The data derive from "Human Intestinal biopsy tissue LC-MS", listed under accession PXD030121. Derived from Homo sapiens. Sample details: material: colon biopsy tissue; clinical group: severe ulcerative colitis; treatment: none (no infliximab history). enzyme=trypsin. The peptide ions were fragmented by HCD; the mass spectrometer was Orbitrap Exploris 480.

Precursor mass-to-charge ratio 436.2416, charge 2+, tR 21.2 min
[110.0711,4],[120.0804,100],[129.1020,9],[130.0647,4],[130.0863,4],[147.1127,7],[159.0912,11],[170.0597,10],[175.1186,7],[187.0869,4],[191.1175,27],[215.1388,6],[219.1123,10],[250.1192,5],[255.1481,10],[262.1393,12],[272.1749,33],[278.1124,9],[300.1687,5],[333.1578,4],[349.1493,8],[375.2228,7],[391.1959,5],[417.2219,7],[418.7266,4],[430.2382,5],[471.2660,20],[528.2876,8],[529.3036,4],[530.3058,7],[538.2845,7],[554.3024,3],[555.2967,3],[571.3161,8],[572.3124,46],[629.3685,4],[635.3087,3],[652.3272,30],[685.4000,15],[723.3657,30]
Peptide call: WITPAQR (0.98)
Modifications: none | Error: -2.9 ppm | Share of listed intensity explained: 28% | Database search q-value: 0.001 | Protein: Collagen alpha-1(XV) chain (COL15A1, P39059) | Position in protein: 546-552 | Protein's organism: Homo sapiens | Measured neutral mass: 870.469 Da | Order taken from the database: P4-Q6
Peaks accounted for: Imm-W 159.09 | y1 175.12 | a2 272.17 | b2 300.17 | y4 471.27 | y5-H2O 554.30 | y5 572.31 | y6 685.40
Likely also present: FANYIDK, 2+, precursor 435.72. Ions: y1 147.11 | b2 219.11 | y2 262.14 | y3 375.22 | y4 538.28 | y5 652.33 | y6 723.37